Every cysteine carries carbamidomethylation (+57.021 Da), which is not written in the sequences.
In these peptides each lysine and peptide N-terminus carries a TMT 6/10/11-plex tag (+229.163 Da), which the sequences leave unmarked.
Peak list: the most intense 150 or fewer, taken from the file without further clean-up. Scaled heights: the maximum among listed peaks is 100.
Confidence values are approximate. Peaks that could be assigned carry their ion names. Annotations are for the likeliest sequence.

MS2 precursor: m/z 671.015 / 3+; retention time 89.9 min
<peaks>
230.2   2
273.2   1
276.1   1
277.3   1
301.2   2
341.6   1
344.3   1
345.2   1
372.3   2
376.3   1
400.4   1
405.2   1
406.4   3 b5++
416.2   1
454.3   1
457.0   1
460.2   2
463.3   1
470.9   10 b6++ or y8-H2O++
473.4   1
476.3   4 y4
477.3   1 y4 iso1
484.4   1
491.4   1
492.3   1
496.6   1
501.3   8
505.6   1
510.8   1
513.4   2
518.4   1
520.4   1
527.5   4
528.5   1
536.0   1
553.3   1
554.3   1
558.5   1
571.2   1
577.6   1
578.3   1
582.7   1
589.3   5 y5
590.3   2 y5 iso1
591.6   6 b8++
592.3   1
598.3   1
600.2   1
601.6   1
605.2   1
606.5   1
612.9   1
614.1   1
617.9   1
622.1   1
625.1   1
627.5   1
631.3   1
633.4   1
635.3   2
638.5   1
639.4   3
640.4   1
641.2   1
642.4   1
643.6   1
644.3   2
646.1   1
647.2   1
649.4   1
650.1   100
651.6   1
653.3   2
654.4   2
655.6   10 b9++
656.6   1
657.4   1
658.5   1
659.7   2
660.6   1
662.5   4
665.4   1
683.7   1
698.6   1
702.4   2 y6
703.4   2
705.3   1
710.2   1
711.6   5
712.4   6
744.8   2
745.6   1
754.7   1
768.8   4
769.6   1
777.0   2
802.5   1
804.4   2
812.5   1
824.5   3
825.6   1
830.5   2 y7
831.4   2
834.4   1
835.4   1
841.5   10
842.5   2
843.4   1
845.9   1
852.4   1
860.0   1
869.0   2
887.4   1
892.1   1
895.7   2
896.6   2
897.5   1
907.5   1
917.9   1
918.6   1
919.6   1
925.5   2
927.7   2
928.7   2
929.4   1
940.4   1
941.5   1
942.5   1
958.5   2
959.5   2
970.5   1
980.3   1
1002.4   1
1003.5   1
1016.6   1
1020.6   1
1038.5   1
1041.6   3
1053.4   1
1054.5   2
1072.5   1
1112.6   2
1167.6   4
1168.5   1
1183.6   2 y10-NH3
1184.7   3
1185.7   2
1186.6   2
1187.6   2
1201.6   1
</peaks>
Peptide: DAHEEEIQQILAETR (0.99)
Modifications: only the fixed ones | Monoisotopic mass: 2010.0221 Da | Share of listed intensity explained: 14% | Bonds covered: 5 of 14 | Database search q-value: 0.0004 | Residues the ladder does not order: D1-E5, E6-Q8, A12-R15

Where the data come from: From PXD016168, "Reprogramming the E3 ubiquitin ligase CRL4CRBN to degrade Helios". The sample comes from Homo sapiens. Sample details: run type: fraction series; strain: Jurkat; material: cells; health: T-cell acute lymphoblastic leukemia cell line; time: 4 hours; tmt channels: vehicle (DMSO) x3, ALV1 1 µM, ALV2 1 µM; fraction: 4. Proteins were cut into peptides with trypsin. Note that the data were acquired on Orbitrap Fusion Lumos with CID fragmentation. Fragment tolerance: 0.5 m/z.